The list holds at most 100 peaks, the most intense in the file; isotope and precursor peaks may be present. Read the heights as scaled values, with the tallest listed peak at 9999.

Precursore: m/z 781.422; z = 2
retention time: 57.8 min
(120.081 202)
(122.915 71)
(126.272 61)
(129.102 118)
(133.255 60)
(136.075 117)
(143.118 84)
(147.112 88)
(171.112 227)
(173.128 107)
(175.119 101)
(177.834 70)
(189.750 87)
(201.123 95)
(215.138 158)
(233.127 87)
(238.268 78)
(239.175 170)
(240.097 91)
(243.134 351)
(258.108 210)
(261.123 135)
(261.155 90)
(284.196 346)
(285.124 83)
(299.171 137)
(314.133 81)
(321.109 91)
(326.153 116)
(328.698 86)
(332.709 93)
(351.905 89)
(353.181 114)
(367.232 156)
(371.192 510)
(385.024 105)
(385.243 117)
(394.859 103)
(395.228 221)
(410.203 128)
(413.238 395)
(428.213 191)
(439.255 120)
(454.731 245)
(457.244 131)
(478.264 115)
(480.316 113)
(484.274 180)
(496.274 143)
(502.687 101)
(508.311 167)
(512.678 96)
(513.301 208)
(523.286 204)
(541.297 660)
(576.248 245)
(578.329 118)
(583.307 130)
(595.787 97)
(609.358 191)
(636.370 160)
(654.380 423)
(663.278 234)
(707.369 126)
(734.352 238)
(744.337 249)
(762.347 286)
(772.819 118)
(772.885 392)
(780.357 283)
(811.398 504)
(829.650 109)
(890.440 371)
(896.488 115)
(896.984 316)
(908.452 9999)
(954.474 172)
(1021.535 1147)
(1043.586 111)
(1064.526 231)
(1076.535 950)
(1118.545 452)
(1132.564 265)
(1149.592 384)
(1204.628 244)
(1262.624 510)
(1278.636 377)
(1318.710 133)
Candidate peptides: {"GIIEQIPPMYSSVK": "98%"}
PTMs: none
Molecular formula: C71H116N16O21S
Intensity explained: 67%
Cleavages seen: 8 of 13
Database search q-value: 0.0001
Observed mass: 1560.829 Da
Annotated peaks:
147.112	y1
583.307	y5
811.398	y7
908.452	y8
454.731	y8++
1021.535	y9
1149.592	y10
1278.636	y11
171.112	b2
284.196	b3
413.238	b4
541.297	b5
654.380	b6
129.102	y1-H2O
890.440	y8-H2O
1132.564	y10-NH3
395.228	b4-H2O
523.286	b5-H2O
636.370	b6-H2O
143.118	a2
385.243	a4
513.301	a5
215.138	internal IE-CO
240.097	internal EQ-H2O
243.134	internal IE
258.108	internal EQ
326.153	internal PPM
353.181	internal IEQ-H2O
371.192	internal IEQ
484.274	internal IIEQ
576.248	internal PPMYS
663.278	internal PPMYSS
136.075	imm Y

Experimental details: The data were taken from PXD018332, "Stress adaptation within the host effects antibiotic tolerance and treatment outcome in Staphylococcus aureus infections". The material is from Staphylococcus aureus. The study asks how host-mediated stress (acidic pH, neutrophils, murine abscesses) and antibiotic treatment promote antibiotic-tolerant persisters in Staphylococcus aureus. Proteomics of insoluble protein fractions was used to link protein aggregation with dormancy and regrowth. Experimental condition: extract: insoluble protein fraction, trypsin digest. The protease here was trypsin. MS instrument: Q Exactive.